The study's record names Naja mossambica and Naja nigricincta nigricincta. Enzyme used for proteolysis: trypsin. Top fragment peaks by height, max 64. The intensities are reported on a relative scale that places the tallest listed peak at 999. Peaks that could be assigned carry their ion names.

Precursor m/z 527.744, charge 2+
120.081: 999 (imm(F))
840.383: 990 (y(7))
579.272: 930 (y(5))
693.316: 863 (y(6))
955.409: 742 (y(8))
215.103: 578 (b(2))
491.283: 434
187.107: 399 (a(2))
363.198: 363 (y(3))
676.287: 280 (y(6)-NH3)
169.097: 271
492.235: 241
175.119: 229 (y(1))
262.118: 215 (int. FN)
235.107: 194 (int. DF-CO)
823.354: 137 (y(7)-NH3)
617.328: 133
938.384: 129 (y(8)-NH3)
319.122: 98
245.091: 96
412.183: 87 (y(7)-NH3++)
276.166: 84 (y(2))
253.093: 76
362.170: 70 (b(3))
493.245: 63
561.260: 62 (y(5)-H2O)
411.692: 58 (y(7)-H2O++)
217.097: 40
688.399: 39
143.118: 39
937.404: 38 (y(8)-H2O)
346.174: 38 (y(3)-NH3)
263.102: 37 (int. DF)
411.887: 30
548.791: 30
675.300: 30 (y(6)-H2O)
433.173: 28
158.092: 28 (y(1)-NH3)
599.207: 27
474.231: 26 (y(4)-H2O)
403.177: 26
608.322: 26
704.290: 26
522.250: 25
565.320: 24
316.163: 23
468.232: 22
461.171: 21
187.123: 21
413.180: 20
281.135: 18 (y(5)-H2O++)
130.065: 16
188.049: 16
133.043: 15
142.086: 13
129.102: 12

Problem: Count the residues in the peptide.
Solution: Residues: 9.

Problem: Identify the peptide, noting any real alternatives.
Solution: VDFNSESTR - 0.99

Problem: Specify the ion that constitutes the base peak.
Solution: What appears at m/z 120.081 is imm(F), namely the immonium ion of phenylalanine.

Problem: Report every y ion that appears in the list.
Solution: y1, y2, y3, y5, y6, y7 and y8.

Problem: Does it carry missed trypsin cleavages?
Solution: Count: 0.

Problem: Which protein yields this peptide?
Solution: Cysteine-rich venom protein mossambin (P0DL16, Naja mossambica), residues 2 to 10 (shared; other genes: 6).